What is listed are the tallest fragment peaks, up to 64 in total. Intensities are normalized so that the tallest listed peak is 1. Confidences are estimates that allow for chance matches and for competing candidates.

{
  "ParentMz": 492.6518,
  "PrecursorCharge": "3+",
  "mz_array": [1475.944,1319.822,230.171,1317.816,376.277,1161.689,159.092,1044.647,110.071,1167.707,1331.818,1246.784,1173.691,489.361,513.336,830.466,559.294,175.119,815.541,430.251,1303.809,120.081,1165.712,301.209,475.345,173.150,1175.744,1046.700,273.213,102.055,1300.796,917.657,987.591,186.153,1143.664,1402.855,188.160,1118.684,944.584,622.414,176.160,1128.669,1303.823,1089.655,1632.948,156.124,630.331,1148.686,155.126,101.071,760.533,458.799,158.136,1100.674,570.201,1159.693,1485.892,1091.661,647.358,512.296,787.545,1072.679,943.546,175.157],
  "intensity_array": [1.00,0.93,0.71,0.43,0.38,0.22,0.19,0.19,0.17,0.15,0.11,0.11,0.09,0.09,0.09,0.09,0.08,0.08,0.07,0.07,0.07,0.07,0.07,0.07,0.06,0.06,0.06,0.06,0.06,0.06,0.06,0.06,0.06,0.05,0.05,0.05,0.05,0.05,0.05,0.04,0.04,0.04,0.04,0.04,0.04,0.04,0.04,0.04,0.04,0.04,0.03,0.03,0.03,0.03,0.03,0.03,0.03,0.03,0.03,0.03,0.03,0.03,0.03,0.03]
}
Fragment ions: 102.055 imm(E) | 230.171 intact tag | 273.213 a1 | 301.209 b1 | 376.277 y1 | 430.251 b2 | 489.361 y2 | 559.294 b3 | 630.331 b4 | 917.657 y4 | 987.591 b5 | 1046.700 y5 | 1072.679 a6 | 1100.674 b6 | 1175.744 y6 | 1475.944 prec
Likeliest peptide: [TMT6plex]-AEEAK[TMT6plex]LK[TMT6plex] [fairly high, 85%]
Modifications: a TMT 6/10/11-plex tag on the N-terminus, a TMT 6/10/11-plex tag on K5 and a TMT 6/10/11-plex tag on K7
Formula: C58[13C]12H121N12[15N]3O18
Monoisotopic mass: 1474.9328 Da
Mass error: +0.5 ppm
Bond coverage: 6 of 6
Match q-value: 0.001
Neutral mass: 1474.934 Da

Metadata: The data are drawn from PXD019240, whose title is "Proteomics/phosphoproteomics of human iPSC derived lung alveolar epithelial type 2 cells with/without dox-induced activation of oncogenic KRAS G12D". The sample is from Homo sapiens. Experimental condition: strain: iPSC line with NKX2-1 GFP and SFTPC tdTomato reporters; material: iPSC-derived alveolar epithelial type 2 cells; genotype: doxycycline-inducible KRAS G12D in AAVS1; extract: whole proteome; tmt mix: doxycycline vs vehicle. Digestion of the proteins employed trypsin. MS instrument: Q Exactive HF-X. The peak lists were processed by MaxQuant, which moves fragments of known charge to their 1+ m/z.